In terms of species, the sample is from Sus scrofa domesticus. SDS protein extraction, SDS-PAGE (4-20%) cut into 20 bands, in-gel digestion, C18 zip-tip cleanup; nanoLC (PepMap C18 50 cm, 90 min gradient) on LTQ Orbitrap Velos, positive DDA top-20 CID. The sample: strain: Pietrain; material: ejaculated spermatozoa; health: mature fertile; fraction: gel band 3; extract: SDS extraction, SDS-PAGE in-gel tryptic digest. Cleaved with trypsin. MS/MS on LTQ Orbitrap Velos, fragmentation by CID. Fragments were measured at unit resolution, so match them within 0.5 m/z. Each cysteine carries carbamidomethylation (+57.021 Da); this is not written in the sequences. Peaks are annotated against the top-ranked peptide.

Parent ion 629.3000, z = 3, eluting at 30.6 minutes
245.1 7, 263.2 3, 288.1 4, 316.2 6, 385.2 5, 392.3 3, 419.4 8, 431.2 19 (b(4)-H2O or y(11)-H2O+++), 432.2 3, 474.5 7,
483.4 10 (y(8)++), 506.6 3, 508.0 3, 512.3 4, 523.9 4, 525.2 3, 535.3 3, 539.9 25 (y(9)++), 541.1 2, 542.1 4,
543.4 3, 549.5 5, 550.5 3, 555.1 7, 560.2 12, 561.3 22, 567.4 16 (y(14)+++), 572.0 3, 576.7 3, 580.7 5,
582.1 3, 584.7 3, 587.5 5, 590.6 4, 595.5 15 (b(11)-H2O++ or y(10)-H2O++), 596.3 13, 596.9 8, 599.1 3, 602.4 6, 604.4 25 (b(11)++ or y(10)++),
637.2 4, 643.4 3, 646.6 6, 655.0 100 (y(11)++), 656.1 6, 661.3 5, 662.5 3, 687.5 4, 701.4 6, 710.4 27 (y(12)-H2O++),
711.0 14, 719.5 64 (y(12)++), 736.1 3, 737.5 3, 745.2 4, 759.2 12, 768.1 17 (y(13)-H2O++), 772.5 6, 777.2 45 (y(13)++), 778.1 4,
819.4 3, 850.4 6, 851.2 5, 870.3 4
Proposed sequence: EGFDETEIQSAEKM[Oxidation]KK (0.99)
Molecular formula: C79H128N20O31S
Theoretical neutral mass: 1884.8775 Da
Backbone bonds with an ion: 6 of 15
Order not fixed by the main ion series: E1-G2, T6-E7, Q9-K16